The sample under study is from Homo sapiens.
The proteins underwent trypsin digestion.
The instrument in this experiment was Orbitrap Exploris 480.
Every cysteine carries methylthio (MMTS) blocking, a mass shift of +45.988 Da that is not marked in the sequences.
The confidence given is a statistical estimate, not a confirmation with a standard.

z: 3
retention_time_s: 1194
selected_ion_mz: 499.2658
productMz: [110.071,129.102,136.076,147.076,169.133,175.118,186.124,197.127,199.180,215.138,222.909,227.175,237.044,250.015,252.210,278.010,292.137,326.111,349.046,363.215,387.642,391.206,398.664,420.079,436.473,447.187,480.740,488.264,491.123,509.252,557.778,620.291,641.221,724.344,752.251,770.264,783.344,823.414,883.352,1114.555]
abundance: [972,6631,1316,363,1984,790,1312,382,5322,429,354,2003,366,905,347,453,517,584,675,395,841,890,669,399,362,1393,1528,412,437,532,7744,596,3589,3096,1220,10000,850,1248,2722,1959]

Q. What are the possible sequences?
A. GKPVPGHVTVSICR (very high)

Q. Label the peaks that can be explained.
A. 110.07 -> imm. H, 175.12 -> y(1), 186.12 -> b(2), 391.21 -> internal VPGH, 480.74 -> y(8) 2+, 488.26 -> internal PVPGH, 509.25 -> y(9) 2+, 557.78 -> y(10) 2+, 724.34 -> y(6), 823.41 -> y(7), 1114.56 -> y(10)

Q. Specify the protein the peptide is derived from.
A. Alpha-2-macroglobulin (A2M, P01023), residues 257 to 270.

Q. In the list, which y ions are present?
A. y1, y6, y7, y8, y9 and y10.

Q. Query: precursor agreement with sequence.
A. The m/z calculates to 499.2673, so the error is -2.9 ppm.

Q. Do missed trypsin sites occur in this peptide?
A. No missed sites.